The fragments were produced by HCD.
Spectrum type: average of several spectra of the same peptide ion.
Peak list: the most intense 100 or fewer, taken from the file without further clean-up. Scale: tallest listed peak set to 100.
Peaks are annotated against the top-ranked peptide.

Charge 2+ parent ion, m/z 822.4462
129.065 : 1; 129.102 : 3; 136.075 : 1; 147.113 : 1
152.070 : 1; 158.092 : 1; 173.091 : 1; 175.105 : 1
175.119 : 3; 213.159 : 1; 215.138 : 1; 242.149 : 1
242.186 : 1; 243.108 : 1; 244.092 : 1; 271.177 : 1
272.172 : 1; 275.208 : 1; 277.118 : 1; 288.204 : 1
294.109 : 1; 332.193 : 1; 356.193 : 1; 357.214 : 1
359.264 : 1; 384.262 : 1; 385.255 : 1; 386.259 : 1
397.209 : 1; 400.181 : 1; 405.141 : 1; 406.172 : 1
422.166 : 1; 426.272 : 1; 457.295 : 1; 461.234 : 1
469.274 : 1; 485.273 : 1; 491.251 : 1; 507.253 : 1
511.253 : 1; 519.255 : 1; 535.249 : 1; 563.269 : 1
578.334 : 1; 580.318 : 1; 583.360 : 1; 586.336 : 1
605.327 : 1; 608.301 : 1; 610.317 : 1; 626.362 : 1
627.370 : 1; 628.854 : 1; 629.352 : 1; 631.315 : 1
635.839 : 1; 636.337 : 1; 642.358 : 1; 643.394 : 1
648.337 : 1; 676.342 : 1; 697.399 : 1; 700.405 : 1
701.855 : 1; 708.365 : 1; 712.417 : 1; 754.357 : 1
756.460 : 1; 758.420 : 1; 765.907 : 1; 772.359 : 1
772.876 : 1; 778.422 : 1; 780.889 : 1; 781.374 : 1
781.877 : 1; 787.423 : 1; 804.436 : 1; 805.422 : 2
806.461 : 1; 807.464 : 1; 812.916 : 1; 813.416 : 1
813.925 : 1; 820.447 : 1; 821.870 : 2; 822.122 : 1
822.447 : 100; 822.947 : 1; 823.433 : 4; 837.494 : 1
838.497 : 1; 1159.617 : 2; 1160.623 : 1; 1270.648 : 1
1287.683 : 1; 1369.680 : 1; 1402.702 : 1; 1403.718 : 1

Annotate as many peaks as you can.
129.102 is y1-H2O | 147.113 is y1 | 242.186 is b2 | 275.208 is y2 | 357.214 is b3 | 485.273 is b4 | 580.318 is y10++ | 635.839 is y11-NH3++ | 636.337 is y11-NH3++ isotope | 676.342 is b12-H2O++ | 701.855 is y12++ | 765.907 is y13++ | 820.447 is y7 | 822.447 is prec++ | 822.947 is prec++ isotope | 1159.617 is y10 | 1160.623 is y10 isotope | 1270.648 is y11-NH3 | 1287.683 is y11 | 1369.680 is b12 | 1402.702 is y12 | 1403.718 is y12 isotope

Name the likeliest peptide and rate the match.
  LKN(deam)QPELSEDTIKK (prob. 99%)

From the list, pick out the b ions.
b2, b3, b4 and b12.